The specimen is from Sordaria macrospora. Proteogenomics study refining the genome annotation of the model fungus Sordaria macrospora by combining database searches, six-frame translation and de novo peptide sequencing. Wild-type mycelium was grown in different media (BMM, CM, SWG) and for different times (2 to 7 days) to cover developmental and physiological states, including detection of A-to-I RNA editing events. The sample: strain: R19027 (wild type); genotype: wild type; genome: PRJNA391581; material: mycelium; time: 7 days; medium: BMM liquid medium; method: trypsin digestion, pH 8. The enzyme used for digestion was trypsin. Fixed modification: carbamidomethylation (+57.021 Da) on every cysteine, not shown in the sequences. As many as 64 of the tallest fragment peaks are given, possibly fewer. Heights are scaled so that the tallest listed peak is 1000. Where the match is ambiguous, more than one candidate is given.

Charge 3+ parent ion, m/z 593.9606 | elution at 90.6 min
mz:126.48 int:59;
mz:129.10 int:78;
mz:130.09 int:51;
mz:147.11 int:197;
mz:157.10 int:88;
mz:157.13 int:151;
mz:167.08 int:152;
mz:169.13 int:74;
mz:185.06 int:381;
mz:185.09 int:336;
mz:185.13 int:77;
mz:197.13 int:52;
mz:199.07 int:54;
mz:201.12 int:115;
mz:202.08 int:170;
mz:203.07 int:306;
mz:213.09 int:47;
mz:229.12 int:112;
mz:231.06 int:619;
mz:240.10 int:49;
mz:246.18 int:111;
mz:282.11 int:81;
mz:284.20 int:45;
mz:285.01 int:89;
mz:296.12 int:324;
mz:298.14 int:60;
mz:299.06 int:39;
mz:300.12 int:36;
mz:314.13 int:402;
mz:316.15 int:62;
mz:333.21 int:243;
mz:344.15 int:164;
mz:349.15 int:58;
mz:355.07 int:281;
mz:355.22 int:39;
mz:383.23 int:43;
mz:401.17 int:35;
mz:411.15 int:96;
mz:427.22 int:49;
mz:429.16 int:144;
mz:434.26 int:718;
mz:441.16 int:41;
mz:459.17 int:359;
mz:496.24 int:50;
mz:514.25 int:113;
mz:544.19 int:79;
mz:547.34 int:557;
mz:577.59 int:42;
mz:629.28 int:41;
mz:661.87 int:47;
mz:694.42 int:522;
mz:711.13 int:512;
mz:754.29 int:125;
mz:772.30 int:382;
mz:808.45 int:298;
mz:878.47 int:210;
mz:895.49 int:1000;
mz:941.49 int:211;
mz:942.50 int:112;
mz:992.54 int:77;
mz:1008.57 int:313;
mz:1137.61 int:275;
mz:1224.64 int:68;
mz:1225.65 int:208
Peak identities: 147.11 = y(1); 246.18 = y(2); 333.21 = y(3); 434.26 = y(4); 547.34 = y(5); 694.42 = y(6); 808.45 = y(7); 895.49 = y(8); 1008.57 = y(9); 1137.61 = y(10); 1224.64 = y(11); 231.06 = b(2); 344.15 = b(3); 459.17 = b(4); 772.30 = b(7); 129.10 = y(1)-H2O; 130.09 = y(1)-NH3; 878.47 = y(8)-NH3; 441.16 = b(4)-H2O; 754.29 = b(7)-H2O; 203.07 = a(2); 316.15 = a(3); 157.10 = internal-PS-CO; 167.08 = internal-PS-H2O; 185.09 = internal-PS; 201.12 = internal-IS; 202.08 = internal-SN; 213.09 = internal-DP; 229.12 = internal-DL; 282.11 = internal-DPS-H2O; 296.12 = internal-PSE-H2O; 300.12 = internal-DPS; 314.13 = internal-PSE; 349.15 = internal-SNF; 427.22 = internal-PSEI; 429.16 = internal-DPSE; 514.25 = internal-PSEIS
Best match: DDLDPSEISNFITSVK, probability 0.99
Mods: none
Intensity explained: 75%
Protein match: ubiquitinyl hydrolase 1 (SMACR_08750, A0A8S9A009)
Location: 1057-1072
Organism: Sordaria macrospora
Measured neutral mass: 1778.860 Da
Order not fixed by the main ion series: none